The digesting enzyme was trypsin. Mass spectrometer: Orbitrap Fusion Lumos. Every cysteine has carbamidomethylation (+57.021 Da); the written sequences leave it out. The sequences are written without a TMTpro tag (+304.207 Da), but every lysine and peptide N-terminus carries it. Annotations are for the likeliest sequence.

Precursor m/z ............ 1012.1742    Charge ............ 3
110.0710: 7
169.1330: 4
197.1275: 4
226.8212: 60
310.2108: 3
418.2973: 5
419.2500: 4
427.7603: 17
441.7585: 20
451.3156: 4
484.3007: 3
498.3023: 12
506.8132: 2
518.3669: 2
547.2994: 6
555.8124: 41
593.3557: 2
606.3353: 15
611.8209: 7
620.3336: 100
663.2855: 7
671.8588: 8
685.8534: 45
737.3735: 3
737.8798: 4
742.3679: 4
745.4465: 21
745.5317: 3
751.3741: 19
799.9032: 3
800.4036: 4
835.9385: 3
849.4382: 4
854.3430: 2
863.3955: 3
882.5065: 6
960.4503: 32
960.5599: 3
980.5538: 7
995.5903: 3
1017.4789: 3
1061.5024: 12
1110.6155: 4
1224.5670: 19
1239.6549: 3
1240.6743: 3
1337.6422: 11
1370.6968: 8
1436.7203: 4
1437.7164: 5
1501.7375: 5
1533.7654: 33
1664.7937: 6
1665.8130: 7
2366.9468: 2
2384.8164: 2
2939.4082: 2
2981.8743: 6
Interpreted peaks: 620.33 b(8)++ | 685.85 b(9)++ | 555.81 b(7)++ | 1533.77 y(14) | 960.45 y(9) | 745.45 b(4) | 441.76 b(5)++ | 751.37 b(10)++ | 1224.57 y(11) | 1061.50 y(10) | 498.30 b(6)++ | 1337.64 y(12) | 1370.70 b(9) | 110.07 imm H | 663.29 y(6) | 611.82 b(8)-NH3++ | 882.51 b(5) | 547.30 b(7)-NH3++ | 1664.79 y(15) | 1501.74 b(10) | 418.30 b(1) | 1437.72 y(13) 13C | 849.44 b(12)++ | 197.13 int(PV) | 742.37 b(10)-H2O++ | 169.13 int(PV-CO) | 800.40 b(11)++ 13C | 1436.72 y(13) | 1110.62 b(7) | 799.90 b(11)++ | 1239.65 b(8) | 995.59 b(6) | 310.21 int(PVI) | 863.40 y(8)
Likeliest peptide: LVNNHLDEMMPVIYTPTVGAACER, very high, 99%
Chemical formula: C125[13C]7H213N33[15N]2O40S3; Intensity explained: 74%; Bonds covered: 15 of 23; Order not shown by the fragments: V2-N4, T17-V18, G19-R24